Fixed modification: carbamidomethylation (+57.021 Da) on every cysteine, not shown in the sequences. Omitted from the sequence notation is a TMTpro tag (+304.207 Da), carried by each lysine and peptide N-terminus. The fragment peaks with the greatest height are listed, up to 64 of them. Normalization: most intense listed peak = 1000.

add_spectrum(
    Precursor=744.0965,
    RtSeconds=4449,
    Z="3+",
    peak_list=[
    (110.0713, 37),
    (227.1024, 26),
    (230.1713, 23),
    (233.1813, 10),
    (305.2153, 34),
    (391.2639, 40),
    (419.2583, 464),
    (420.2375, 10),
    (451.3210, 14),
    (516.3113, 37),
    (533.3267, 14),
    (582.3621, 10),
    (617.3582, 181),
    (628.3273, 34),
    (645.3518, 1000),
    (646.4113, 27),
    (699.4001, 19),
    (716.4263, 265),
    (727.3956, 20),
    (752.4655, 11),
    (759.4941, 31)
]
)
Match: DILIHPELNEGLMK (90%)
Mods: only the fixed ones | Chemical formula: C88[13C]14H170N20[15N]4O28S | Theoretical neutral mass: 2229.2688 Da | Error: -0.5 ppm | Explained intensity: 9% | Backbone bonds with an ion: 7 of 13 | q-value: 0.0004 | Protein: ETS-related transcription factor Elf-3 (ELF3, P78545) | Residues: 281-294 | Taxon: Homo sapiens | Precursor neutral mass: 2229.268 Da | Order taken from the database: H5-E10, G11-L12
Interpreted peaks: 110.0713 immonium H, 305.2153 cleaved tag, 420.2375 b1, 451.3210 y1, 533.3267 b2, 582.3621 y2, 646.4113 b3, 727.3956 y10-H2O++, 752.4655 y4, 759.4941 b4

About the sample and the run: Organism(s): Homo sapiens. The sample: material: cells. Digestion protease: trypsin. Fragmentation | HCD.